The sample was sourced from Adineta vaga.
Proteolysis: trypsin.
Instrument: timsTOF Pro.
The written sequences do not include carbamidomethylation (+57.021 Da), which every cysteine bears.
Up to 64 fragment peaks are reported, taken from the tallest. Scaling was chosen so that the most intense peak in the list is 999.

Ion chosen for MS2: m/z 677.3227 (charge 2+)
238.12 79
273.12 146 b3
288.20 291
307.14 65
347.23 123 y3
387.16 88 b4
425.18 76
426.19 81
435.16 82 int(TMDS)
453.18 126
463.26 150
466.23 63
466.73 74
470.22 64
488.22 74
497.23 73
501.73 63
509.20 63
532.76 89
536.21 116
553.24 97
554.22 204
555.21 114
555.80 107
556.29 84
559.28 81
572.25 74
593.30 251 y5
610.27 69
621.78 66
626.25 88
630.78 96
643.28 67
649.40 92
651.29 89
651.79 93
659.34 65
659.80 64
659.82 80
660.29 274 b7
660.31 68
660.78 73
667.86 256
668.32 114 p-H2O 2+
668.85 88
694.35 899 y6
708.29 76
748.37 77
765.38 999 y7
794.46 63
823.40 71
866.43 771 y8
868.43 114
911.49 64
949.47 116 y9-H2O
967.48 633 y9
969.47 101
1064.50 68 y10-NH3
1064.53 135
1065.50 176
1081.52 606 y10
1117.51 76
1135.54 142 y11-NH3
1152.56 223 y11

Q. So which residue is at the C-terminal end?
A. Lysine (K).

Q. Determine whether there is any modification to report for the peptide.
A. No, none.

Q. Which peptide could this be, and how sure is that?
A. SNANTTATMDSIK
Assignment confidence: 0.99
Alternatives: n/a

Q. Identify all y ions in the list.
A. y3, y5, y6, y7, y8, y9, y10 and y11.

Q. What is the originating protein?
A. Tropomyosin (EDS130_LOCUS26412, A0A814XVR1, Adineta ricciae), residues 3 to 15 (shared; other genes: 9).